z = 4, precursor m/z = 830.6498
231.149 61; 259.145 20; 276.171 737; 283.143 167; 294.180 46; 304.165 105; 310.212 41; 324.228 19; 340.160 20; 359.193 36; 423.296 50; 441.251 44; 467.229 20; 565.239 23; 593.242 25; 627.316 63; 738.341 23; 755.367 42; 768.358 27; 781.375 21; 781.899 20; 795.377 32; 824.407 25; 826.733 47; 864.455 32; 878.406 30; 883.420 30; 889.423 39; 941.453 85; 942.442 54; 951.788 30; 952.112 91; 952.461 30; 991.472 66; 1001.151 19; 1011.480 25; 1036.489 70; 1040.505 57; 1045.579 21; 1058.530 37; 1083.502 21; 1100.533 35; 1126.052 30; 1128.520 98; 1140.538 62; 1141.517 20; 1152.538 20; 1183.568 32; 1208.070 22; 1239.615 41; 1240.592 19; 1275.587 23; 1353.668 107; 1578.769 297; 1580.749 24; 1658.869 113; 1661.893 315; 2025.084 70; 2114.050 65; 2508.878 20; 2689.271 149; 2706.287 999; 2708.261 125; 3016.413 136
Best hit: [Carbamidomethyl]-FVYFPDENHWVLHPQNAQVWQGEFFK (confidence 0.70); or none of these (confidence 0.30)
Neutral mass: 3318.570 Da
Fragment annotation:
276.17 a2+
294.18 y2+
304.17 b2+
340.16 internal PQN
441.25 y3+
467.23 b3+
627.32 y5+
738.34 y6-NH3+
755.37 y6+
781.38 y13-NH3++
941.45 y7+
951.79 y23+++
1040.51 y8+
1126.05 y18++
1140.54 b18++
1239.62 y10+
1353.67 y11+
1578.77 y13+
2114.05 y17+
2689.27 y22-NH3+
2706.29 y22+
3016.41 y24+

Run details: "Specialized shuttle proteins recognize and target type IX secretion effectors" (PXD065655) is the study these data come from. Species: Flavobacterium johnsoniae. Sample conditions: strain: CJ1827 (streptomycin-resistant derivative of ATCC 17061); material: cell lysate; medium: Casitone Yeast Extract (CYE); extract: anti-GFP co-immunoprecipitation after DSSO cross-linking. The protease used was trypsin. Instrument: Q Exactive Plus. Multiply charged fragments may be listed at their singly charged m/z, since the data were charge-deconvoluted.